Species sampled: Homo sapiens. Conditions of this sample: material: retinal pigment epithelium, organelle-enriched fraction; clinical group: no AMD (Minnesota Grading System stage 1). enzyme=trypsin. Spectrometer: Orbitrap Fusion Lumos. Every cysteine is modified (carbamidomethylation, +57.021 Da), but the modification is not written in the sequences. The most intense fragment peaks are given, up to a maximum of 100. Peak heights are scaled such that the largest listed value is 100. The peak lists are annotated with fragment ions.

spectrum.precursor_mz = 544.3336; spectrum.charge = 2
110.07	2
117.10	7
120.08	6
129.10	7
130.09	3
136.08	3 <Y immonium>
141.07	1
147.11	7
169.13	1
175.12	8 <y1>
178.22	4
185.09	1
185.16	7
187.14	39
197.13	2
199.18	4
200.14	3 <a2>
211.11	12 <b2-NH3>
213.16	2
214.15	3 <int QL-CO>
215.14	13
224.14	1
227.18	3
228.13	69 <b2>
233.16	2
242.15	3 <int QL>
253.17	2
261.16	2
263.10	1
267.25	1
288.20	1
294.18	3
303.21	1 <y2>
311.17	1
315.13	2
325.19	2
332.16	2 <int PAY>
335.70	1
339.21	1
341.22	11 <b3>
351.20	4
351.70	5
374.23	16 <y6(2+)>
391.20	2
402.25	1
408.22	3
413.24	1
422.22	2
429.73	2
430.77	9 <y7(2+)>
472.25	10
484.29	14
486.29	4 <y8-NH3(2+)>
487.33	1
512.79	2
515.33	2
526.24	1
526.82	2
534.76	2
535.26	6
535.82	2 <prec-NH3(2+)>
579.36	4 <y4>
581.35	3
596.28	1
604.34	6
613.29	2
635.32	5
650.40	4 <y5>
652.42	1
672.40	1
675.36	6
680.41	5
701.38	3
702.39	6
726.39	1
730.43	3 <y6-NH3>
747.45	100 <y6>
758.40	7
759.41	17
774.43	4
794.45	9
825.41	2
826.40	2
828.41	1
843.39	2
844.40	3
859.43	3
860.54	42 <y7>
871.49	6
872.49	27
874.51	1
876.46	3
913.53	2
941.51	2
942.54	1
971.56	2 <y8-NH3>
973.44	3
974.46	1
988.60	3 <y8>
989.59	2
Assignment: VQLPAYLKR 99%
Modified residues: none
Explained intensity: 48%
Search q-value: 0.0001
Species: Homo sapiens
Observed mass: 1086.653 Da
Looks chimeric with: LRVDPVNFK (2+, m/z 544.32): y1 147.11, y2 294.18, y3 408.22, b4 484.29, y5 604.34, b6 680.41, b7 794.45